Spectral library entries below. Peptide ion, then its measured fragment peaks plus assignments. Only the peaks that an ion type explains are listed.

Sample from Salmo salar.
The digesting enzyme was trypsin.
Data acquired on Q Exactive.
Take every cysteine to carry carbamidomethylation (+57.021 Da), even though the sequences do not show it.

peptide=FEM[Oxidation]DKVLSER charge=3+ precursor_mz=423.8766
158.092 ... 180 <y1-NH3>
175.119 ... 941 <y1>
249.123 ... 221 <a2>
277.118 ... 89 <b2>
366.223 ... 94 <y6 2+>
374.168 ... 39 <y3-NH3>
391.195 ... 529 <y3>
497.257 ... 107 <y8 2+>
504.277 ... 999 <y4>
603.346 ... 494 <y5>
731.441 ... 94 <y6>
846.469 ... 117 <y7>
ID confidence: confident

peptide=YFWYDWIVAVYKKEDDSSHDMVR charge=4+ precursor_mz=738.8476
159.091 ... 999 <imm W>
171.113 ... 108 <internal-VA>
175.119 ... 208 <y1>
185.165 ... 315 <internal-IV-CO>
213.159 ... 194 <internal-IV>
270.180 ... 94 <internal-VAV>
274.119 ... 134 <internal-DW-CO>
283.144 ... 905 <a2>
292.165 ... 156 <internal-YK>
302.113 ... 215 <internal-DW>
311.139 ... 205 <b2>
405.225 ... 228 <y3>
415.198 ... 121 <internal-DWI>
465.178 ... 258 <internal-WYD>
520.254 ... 118 <y4>
657.311 ... 92 <y5>
659.788 ... 127 <y11 2+>
723.838 ... 157 <y12 2+>
744.349 ... 84 <y6>
831.376 ... 268 <y7>
890.419 ... 300 <y15 2+>
939.956 ... 361 <y16 2+>
946.403 ... 226 <y8>
996.497 ... 162 <y17 2+>
1061.422 ... 167 <y9>
1089.544 ... 102 <y18 2+>
1147.047 ... 114 <y19 2+>
1190.466 ... 324 <y10>
1228.575 ... 96 <y20 2+>
1318.566 ... 309 <y11>
1446.653 ... 131 <y12>
1609.736 ... 135 <y13>
ID confidence: confident

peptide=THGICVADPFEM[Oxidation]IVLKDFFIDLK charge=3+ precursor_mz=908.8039
167.092 ... 139 <internal-HG-CO>
195.088 ... 397 <internal-HG>
217.134 ... 189 <internal-PF-CO>
239.114 ... 999 <b2>
245.129 ... 162 <internal-PF>
260.196 ... 517 <y2>
278.123 ... 55 <b3-H2O>
296.135 ... 695 <b3>
331.143 ... 215 <internal-GIC>
374.170 ... 476 <internal-PFE>
381.222 ... 83 <a4>
409.219 ... 227 <b4>
446.170 ... 177 <internal-CVAD>
470.295 ... 44 <y4-H2O>
476.220 ... 46 <b9 2+>
488.309 ... 52 <y4>
541.254 ... 47 <a5>
549.757 ... 51 <b10 2+>
569.251 ... 212 <b5>
614.276 ... 232 <b11 2+>
635.376 ... 140 <y5>
668.315 ... 232 <b6>
739.350 ... 176 <b7>
836.362 ... 48 <b8-H2O>
854.380 ... 660 <b8>
1098.500 ... 80 <b10>
1227.533 ... 272 <b11>
ID confidence: fairly confident

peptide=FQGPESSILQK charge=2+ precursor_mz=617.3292
227.102 ... 314 <internal-PE>
259.107 ... 418 <b2-NH3>
276.134 ... 536 <b2>
314.134 ... 153 <internal-PES>
333.156 ... 141 <b3>
388.254 ... 400 <y3>
501.341 ... 60 <y4>
588.373 ... 159 <y5>
675.404 ... 336 <y6>
804.440 ... 174 <y7>
901.496 ... 244 <y8>
940.502 ... 52 <y9-H2O>
958.521 ... 999 <y9>
ID confidence: confident

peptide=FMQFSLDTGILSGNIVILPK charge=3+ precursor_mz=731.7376
226.155 ... 172 <y2-H2O>
244.165 ... 999 <y2>
251.121 ... 388 <a2>
259.103 ... 171 <internal-SGN>
260.106 ... 183 <internal-MQ>
285.156 ... 165 <internal-GNI>
316.150 ... 76 <internal-SLD>
326.243 ... 109 <internal-IVI>
357.249 ... 509 <y3>
372.187 ... 247 <internal-LSGN>
384.223 ... 140 <internal-GNIV>
387.188 ... 40 <internal-LDTG>
407.173 ... 360 <b3>
470.332 ... 300 <y4>
554.243 ... 114 <b4>
569.402 ... 271 <y5>
641.274 ... 103 <b5>
736.352 ... 43 <b6-H2O>
754.363 ... 64 <b6>
796.529 ... 102 <y7>
853.550 ... 427 <y8>
869.387 ... 39 <b7>
940.581 ... 643 <y9>
1009.446 ... 215 <b9-H2O>
1027.459 ... 155 <b9>
1053.665 ... 304 <y10>
1122.527 ... 70 <b10-H2O>
1140.530 ... 68 <b10>
ID confidence: confident

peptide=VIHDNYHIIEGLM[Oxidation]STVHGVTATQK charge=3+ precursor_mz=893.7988
185.164 ... 479 <a2>
213.159 ... 229 <b2>
257.161 ... 231 <y2-H2O>
258.143 ... 389 <y2-NH3>
300.155 ... 274 <internal-IEG>
350.217 ... 469 <b3>
376.219 ... 217 <y3>
440.208 ... 896 <b7 2+>
465.244 ... 237 <b4>
496.753 ... 585 <b8 2+>
530.197 ... 332 <internal-HDNY>
548.305 ... 497 <y5>
646.326 ... 999 <b11 2+>
702.867 ... 265 <b12 2+>
703.367 ... 273 <b12 2+ iso1>
742.349 ... 435 <b6>
851.420 ... 356 <a7>
879.417 ... 619 <b7>
992.496 ... 450 <b8>
1017.001 ... 226 <b18 2+>
1105.581 ... 255 <b9>
ID confidence: fairly confident